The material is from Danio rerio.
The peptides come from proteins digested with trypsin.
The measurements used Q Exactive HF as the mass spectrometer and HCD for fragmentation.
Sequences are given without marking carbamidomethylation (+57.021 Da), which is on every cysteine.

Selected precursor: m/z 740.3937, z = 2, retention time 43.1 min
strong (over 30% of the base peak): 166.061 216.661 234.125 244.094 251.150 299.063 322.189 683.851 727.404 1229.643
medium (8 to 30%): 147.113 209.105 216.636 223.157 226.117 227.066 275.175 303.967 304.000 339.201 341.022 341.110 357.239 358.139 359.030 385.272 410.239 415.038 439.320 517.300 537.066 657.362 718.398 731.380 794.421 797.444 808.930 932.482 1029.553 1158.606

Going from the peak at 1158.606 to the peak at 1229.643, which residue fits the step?
Gap: 71.037 | Match: alanine (A) | Residue mass: 71.037

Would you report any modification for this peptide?
No, nothing to report.

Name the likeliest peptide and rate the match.
IHAENGELVLEGAK
Confidence in the match: 99%

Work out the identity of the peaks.
147.113: y1; 223.157: a2; 251.150: b2; 275.175: y3; 322.189: b3; 517.300: y5; 683.851: y13^2; 1029.553: y10; 1158.606: y11; 1229.643: y12

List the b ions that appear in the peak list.
b2 and b3.

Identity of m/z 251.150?
The peak at m/z 251.150 is the ion b2, which here means the first 2 residues (IH), charge 1+.

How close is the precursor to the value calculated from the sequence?
We calculate m/z 740.3937, so the error is 0.0 ppm.

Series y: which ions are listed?
y1, y3, y5, y10, y11, y12 and y13.